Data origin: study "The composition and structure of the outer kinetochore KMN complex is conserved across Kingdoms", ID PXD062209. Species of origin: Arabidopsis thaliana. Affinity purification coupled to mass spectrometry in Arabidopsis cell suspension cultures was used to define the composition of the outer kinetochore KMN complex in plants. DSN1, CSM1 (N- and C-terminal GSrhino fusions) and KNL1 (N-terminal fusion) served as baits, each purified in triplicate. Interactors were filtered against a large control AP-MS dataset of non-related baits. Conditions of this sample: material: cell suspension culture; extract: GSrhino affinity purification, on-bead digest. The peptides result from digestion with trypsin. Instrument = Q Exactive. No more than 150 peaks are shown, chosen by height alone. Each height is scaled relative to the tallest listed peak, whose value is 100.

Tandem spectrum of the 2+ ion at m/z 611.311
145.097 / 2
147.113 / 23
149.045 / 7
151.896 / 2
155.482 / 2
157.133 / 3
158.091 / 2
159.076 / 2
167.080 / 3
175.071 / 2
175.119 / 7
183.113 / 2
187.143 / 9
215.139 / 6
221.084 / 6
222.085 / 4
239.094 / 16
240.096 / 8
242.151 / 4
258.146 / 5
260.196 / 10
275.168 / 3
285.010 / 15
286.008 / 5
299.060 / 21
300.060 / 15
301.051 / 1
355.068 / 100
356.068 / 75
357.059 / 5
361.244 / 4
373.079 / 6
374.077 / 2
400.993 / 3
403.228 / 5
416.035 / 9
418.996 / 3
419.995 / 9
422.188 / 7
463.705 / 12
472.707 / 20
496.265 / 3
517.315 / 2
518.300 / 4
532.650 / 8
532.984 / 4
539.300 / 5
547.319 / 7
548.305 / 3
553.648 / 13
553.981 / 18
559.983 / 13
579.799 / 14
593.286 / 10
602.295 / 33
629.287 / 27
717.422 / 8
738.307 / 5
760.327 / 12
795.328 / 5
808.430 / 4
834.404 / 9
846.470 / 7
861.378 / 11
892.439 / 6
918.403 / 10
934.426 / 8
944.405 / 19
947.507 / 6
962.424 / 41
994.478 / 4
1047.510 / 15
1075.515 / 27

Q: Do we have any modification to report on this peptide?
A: The answer is no.

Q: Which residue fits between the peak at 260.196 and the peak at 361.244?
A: Observed difference: 101.048. Matching residue: threonine (T). Residue mass: 101.048.

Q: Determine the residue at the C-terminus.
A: K, lysine.

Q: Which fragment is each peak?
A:
| m/z | ion |
|---|---|
| 147.11 | y(1) +K |
| 260.20 | y(2) +I |
| 361.24 | y(3) +T |
| 629.29 | b(5) |
| 760.33 | b(6) +M |
| 861.38 | b(7) +T |
| 962.42 | b(8) +T |
| 1075.52 | b(9) +I |
| 1047.51 | y(9)-H2O |
| 422.19 | b(7)-H2O^2 |
| 944.41 | b(8)-H2O |
| 472.71 | b(8)-H2O^2 |
| 934.43 | a(8) |

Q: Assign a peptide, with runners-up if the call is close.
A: REEVDMTTIK (95%)

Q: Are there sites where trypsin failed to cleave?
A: Cleavage was missed after R1, for a total of 1.

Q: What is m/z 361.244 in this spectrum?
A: The signal at m/z 361.244 is annotated y(3): the last 3 residues (TIK), charge 1+.

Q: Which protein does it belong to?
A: (thale cress) hypothetical protein (AT9943_LOCUS5114, A0A7G2E5D7), residues 277 to 286; the same sequence is also encoded elsewhere (other genes: 2).

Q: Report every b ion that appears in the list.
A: b5, b6, b7, b8 and b9.